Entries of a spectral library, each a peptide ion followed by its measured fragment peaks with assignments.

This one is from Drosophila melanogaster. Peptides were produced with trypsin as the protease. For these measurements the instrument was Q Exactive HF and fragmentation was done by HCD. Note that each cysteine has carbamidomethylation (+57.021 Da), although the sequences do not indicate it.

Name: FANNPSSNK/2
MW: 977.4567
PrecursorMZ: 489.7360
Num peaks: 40
70.07 17 imm. P
84.08 16 imm. K-17
86.10 100
86.10 4
87.06 15 imm. N
110.07 12
120.08 76 imm. F
129.10 37 y1-18
130.09 10 y1-17
147.11 20 y1
157.13 31
171.08 24
175.12 16
182.05 63
185.13 15
186.09 8
191.12 27 a2
199.07 7
219.11 14 b2
219.97 12
219.99 20
244.17 19
246.04 12
263.07 18
328.12 14
348.19 4 y3
363.20 4
413.20 5
434.24 16
441.20 9
532.27 29 y5
549.27 17
646.32 5 y6
678.31 10
715.40 59
760.36 12 y7
792.35 21
831.40 4 y8
863.39 11
864.39 12
Match probability: 99%

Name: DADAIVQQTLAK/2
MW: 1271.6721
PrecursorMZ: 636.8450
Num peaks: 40
101.07 9 imm. Q
102.06 14
110.07 22
117.10 7
120.08 55
129.10 24 y1-18
130.09 19 y1-17
136.08 39
147.11 35 y1
158.09 17
159.08 53 a2
169.13 14
186.09 14
187.07 61 b2
197.13 15
211.11 7
214.09 26
218.15 21 y2
219.68 49
219.70 12
228.13 30 internal VQ
257.12 8 internal QQ
260.20 7
295.11 14
302.10 100 b3
325.19 7
331.23 15 y3
342.17 8
373.13 64 b4
432.28 24 y4
446.26 8
486.22 15 b5
560.34 9 y5
671.38 14 y6-17
688.40 25 y6
760.36 21
787.47 81 y7
804.40 8
900.55 23 y8
971.58 8 y9
Match probability: 99%